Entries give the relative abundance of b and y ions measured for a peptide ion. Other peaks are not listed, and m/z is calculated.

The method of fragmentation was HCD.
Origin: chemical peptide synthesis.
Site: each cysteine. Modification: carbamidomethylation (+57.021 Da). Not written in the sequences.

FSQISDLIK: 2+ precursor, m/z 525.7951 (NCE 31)
    147.113	100 y1
    235.108	48 b2
    260.197	18 y2
    575.340	71 y5
    688.424	57 y6
    816.483	66 y7
    903.515	50 y8

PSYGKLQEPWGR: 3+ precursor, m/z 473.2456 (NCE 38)
    175.119	13 y1
    185.092	12 b2
    232.140	12 y2
    258.140	8 y4(2+)
    348.155	2 b3
    405.177	5 b4
    418.220	17 y3
    443.233	1 y7(2+)
    507.280	6 y8(2+)
    515.273	100 y4
    533.272	2 b5
    535.791	6 y9(2+)
    617.322	2 y10(2+)
    644.315	27 y5
    660.838	2 y11(2+)
    772.374	35 y6
    885.458	44 y7
    903.457	1 b8
    1013.553	4 y8
    1070.574	15 y9

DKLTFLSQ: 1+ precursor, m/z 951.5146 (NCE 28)
    147.076	3 y1
    234.108	10 y2
    244.129	6 b2
    347.193	11 y3
    357.213	8 b3
    458.261	21 b4
    494.261	15 y4
    595.309	20 y5
    605.329	47 b5
    708.393	12 y6
    718.413	100 b6
    805.445	78 b7
    836.488	11 y7

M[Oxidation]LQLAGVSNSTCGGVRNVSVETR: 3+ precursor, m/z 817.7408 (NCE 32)
    175.119	5 y1
    261.127	12 b2
    276.167	16 y2
    389.185	40 b3
    502.269	8 b4
    573.307	4 b5
    761.376	5 y14(2+)
    861.913	47 y16(2+)
    911.447	15 y17(2+)
    939.958	83 y18(2+)
    975.477	100 y19(2+)
    1024.007	6 b20(2+)
    1032.019	52 y20(2+)
    1088.528	4 b21(2+)
    1096.048	27 y21(2+)
    1152.590	5 y22(2+)

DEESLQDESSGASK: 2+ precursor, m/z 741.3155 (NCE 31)
    147.113	15 y1
    234.145	26 y2
    245.077	100 b2
    362.203	23 y4
    374.119	35 b3
    449.235	21 y5
    461.151	36 b4
    536.267	32 y6
    574.235	7 b5
    665.310	31 y7
    780.337	83 y8
    908.396	78 y9
    1021.480	38 y10
    1108.512	52 y11
    1237.554	17 y12

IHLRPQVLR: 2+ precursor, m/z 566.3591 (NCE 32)
    175.119	100 y1
    251.150	56 b2
    288.203	4 y2
    364.234	14 b3
    373.227	7 b6(2+)
    384.746	4 y6(2+)
    422.761	11 b7(2+)
    441.288	7 y7(2+)
    479.303	7 b8(2+)
    509.817	14 y8(2+)
    520.335	12 b4
    612.383	42 y5
    745.447	5 b6
    844.515	15 b7
    957.599	34 b8

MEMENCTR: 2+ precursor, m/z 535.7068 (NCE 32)
    175.119	6 y1
    261.090	55 b2
    275.624	1 y4(2+)
    276.167	5 y2
    392.131	3 b3
    405.665	4 y6(2+)
    436.197	8 y3
    521.173	1 b4
    550.240	34 y4
    679.283	43 y5
    810.323	100 y6
    939.366	34 y7